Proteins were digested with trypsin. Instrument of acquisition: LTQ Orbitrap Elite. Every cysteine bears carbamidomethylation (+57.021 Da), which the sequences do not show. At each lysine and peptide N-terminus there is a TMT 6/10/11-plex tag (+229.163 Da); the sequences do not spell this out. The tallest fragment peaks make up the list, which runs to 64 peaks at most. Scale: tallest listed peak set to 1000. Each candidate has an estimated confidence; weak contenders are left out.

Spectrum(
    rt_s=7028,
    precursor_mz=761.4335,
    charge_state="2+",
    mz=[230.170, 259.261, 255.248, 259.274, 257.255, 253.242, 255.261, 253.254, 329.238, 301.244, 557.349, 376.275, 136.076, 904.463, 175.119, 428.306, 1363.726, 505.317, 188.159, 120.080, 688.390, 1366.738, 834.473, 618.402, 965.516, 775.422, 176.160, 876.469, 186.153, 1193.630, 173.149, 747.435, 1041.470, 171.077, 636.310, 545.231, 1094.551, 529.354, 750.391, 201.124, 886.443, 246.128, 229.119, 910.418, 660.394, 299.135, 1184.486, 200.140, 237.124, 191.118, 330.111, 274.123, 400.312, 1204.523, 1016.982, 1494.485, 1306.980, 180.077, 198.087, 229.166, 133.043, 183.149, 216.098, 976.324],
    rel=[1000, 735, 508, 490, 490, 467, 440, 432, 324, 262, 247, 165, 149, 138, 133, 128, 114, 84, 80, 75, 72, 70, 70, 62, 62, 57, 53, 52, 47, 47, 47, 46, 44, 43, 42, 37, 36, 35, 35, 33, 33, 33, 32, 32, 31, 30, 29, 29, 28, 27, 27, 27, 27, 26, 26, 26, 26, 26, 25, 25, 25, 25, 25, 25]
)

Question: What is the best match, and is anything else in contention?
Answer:
* VVEMSELEK (0.99)

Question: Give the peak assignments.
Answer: 230.170 -> tag ion, 301.244 -> a1, 329.238 -> b1, 376.275 -> y1, 400.312 -> a2, 428.306 -> b2, 505.317 -> y2, 529.354 -> a3, 557.349 -> b3, 618.402 -> y3, 660.394 -> a4, 688.390 -> b4, 775.422 -> b5, 834.473 -> y5, 876.469 -> a6, 904.463 -> b6, 965.516 -> y6, 1094.551 -> y7, 1193.630 -> y8

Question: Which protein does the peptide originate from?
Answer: Vitellogenin (MGAL_10B083961, A0A8B6F3S5), residues 1618 to 1626.

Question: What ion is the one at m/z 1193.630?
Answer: m/z: 1193.630 | Ion: y8 | Description: the last 8 residues (VEMSELEK), charge 1+

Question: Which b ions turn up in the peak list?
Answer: b1, b2, b3, b4, b5 and b6.

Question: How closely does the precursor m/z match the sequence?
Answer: m/z (calc) = 761.4336; error = -0.1 ppm.